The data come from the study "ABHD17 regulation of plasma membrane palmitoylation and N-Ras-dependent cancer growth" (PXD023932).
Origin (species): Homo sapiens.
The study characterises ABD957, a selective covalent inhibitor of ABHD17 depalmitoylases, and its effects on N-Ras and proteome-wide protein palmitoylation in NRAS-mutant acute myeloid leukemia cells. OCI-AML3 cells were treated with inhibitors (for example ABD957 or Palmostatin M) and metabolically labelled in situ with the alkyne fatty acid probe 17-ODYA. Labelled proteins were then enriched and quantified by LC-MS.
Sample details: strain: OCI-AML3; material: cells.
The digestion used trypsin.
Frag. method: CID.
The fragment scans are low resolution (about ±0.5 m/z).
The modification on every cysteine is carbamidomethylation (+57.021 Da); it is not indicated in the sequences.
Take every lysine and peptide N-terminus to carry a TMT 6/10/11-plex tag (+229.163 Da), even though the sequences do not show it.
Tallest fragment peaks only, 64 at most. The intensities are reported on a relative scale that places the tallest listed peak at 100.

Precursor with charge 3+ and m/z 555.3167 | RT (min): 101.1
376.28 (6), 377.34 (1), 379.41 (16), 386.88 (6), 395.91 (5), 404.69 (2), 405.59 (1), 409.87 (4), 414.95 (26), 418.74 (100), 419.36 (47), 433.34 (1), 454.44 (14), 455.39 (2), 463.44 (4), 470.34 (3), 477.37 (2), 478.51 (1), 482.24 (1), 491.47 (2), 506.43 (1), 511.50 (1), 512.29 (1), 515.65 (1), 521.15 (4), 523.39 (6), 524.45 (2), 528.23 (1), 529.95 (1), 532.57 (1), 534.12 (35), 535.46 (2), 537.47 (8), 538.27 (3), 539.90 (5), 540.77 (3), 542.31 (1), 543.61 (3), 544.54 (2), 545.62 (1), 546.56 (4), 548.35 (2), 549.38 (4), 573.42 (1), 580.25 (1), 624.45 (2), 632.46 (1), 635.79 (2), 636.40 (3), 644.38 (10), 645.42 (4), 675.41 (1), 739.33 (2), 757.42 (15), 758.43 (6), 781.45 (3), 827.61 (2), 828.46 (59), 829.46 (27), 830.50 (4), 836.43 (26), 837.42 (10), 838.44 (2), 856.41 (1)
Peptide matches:
- EITALAPS[Formyl]TM[Oxidation]K (confidence 0.80)
- EITALAPST[Formyl]M[Oxidation]K (confidence 0.10)
The fragments leave the site open.
Observed mass: 1662.928 Da
Matched peaks under the best match:
y(1): 376.28
y(1) isotope: 377.34
b(5)++: 379.41
b(6)++: 414.95
y(5)++: 418.74
y(6)++ or b(7)-H2O++: 454.44
y(2): 523.39
y(2) isotope: 524.45
y(3): 624.45
b(4): 644.38
b(4) isotope: 645.42
b(5): 757.42
b(5) isotope: 758.43
b(6): 828.46
b(6) isotope: 829.46
y(5): 836.43
y(5) isotope: 837.42